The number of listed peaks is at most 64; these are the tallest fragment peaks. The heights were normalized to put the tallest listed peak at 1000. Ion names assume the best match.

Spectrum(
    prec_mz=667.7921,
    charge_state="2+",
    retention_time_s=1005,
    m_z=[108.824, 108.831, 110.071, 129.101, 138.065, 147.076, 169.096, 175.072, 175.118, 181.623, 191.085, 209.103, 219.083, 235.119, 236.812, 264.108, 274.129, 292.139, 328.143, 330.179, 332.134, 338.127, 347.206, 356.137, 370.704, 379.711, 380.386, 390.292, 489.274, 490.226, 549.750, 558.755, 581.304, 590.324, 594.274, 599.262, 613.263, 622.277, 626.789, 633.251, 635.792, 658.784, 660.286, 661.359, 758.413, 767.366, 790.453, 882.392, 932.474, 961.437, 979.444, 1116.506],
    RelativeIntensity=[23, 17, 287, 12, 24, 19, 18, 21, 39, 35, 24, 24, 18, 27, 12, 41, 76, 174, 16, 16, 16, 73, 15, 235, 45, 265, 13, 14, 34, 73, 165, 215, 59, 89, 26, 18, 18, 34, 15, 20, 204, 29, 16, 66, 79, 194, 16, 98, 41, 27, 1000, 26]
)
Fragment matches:
175.118  y1 +R
347.206  y3 +TA
581.304  y5 +YA
767.366  y7 +GE
882.392  y8 +D
979.444  y9 +P
490.226  y9^2+
1116.506  y10 +H
558.755  y10^2+
594.274  y11^2+ +A
356.137  b3 +M[Oxidation]AH
330.179  y3-NH3
961.437  y9-H2O
549.750  y10-H2O^2+
292.139  b3-CH4SO
338.127  b3-H2O
191.085  a2
328.143  a3
635.792  parent-CH4SO^2+
658.784  parent-H2O^2+
209.103  internal AH
235.119  internal HP
633.251  internal PDGEYA
110.071  imm. H
Top candidate: M[Oxidation]AHPDGEYATAR (0.99)
Mods: oxidation on M1
Monoisotopic mass: 1333.5721 Da
Mass error: -1.8 ppm
Backbone bonds with an ion: 8 of 11
Observed mass: 1333.570 Da

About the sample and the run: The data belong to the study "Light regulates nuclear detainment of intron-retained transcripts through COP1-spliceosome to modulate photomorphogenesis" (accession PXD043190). Source species: Arabidopsis thaliana. Recorded for this sample: genotype: DCS1 overexpression (YFP tag); treatment: immunoprecipitation bait DCS1 (YFP tag). Enzyme: trypsin. Data were collected with HCD fragmentation on Orbitrap Fusion.